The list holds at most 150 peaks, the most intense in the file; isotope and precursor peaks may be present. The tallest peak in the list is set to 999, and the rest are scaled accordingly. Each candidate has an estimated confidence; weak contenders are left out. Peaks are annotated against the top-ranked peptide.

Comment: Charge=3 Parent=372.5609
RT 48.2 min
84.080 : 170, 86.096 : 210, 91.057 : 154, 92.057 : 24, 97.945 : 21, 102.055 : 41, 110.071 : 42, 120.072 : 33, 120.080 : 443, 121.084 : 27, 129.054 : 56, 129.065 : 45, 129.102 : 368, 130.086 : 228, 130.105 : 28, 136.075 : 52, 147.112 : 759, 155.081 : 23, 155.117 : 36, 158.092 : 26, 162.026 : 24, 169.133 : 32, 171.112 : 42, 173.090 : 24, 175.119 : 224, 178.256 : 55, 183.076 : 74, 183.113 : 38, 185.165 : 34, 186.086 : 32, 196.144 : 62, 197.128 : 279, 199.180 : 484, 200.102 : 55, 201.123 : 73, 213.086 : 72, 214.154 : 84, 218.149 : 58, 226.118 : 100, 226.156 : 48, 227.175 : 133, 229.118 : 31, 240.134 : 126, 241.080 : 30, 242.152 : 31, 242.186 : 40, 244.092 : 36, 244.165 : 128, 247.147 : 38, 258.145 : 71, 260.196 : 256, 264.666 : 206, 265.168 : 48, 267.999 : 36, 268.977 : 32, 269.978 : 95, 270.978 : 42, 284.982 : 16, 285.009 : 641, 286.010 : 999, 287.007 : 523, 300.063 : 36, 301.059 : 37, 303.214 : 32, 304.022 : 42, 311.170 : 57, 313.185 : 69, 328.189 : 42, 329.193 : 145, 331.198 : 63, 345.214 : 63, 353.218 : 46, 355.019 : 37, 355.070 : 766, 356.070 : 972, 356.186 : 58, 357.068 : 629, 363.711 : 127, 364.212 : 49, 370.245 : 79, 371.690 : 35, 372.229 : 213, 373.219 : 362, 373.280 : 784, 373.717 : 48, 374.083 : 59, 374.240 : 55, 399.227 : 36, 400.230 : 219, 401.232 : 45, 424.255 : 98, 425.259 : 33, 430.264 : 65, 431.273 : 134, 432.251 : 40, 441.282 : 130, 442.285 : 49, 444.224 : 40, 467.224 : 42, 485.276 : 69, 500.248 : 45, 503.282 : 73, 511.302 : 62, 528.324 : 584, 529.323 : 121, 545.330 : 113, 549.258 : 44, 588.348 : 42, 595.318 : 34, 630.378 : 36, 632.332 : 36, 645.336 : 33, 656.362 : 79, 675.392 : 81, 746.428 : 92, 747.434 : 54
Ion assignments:
147.112 → y1
528.324 → y4
120.080 → b2-H2O++
129.102 → y1-H2O
130.086 → y1-NH3
86.096 → imm. L/I
264.666 → y4++
84.080 → imm. K-NH3
431.273 → y3
441.282 → b4
240.134 → b2-NH3
529.323 → y4 M+1
424.255 → b4-NH3
746.428 → y6
675.392 → y5
370.245 → b3
313.185 → int(QIA)
430.264 → y7++
511.302 → y4-NH3
747.434 → y6 M+1
442.285 → b4 M+1
265.168 → y4++ M+1
353.218 → b3-NH3
588.348 → b5
444.224 → int(AFPQ)
425.259 → b4-NH3 M+1
303.214 → y2
130.105 → y1-H2O M+1
ID: KQIAFPQRK
Posterior probability: 99%
Alternative assignments: -
Neutral mass: 1114.661 Da
Residues whose order the peaks leave open: K1-Q2

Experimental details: Recorded for this sample: organism: Saccharomyces cerevisiae. The proteins had been digested by trypsin. How were the ions fragmented? By HCD.